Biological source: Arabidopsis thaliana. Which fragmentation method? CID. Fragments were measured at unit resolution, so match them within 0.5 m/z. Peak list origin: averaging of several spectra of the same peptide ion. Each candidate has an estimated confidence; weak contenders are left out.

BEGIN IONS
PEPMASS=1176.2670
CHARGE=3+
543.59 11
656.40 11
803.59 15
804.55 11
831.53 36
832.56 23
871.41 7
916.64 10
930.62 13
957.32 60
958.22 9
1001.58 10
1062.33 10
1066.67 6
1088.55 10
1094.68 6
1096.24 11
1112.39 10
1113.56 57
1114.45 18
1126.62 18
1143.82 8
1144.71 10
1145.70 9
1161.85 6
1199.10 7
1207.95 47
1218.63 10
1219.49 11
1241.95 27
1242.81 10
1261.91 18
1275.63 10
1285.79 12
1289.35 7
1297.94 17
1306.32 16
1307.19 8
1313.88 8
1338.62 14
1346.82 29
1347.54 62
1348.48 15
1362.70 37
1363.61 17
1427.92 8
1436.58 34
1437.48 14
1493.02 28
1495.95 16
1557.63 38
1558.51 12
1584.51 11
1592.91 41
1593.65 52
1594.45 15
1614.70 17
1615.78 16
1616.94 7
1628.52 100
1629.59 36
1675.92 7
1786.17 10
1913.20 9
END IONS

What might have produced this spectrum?
(itraq8)-VHDVSDGVPEGTMLGNPLEMVELFLEAAPR (0.99)

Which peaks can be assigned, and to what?
* 1628.52 = b28++ or b13
* 957.32 = b6
* 1113.56 = b8
* 1207.95 = y22++
* 1592.91 = b27++
* 1557.63 = b26++
* 1362.70 = b23++
* 1436.58 = y27++ or b24++
* 1493.02 = b25++
* 1241.95 = b21++
* 1114.45 = b8 iso1
* 1126.62 = b19++
* 1614.70 = y14
* 1615.78 = y14 iso1
* 1306.32 = b22++
* 1285.79 = y24++
* 656.40 = y6 or b3
* 1144.71 = y10
* 1275.63 = y11
* 916.64 = y8
* 1062.33 = b18++
* 1145.70 = y10 iso1
* 958.22 = b6 iso1
* 871.41 = b14++
* 1094.68 = y20++

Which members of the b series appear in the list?
b6, b8, b14, b18, b19, b21, b22, b23, b25, b26 and b27.

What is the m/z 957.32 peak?
m/z 957.32 represents b6, namely the first 6 residues (VHDVSD), charge 1+.

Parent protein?
Flavonol-3-O-rhamnosyltransferase (UGT78D1, Q9S9P6), residues 67 to 96.

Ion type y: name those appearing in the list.
y8, y10, y11, y14, y20, y22 and y24.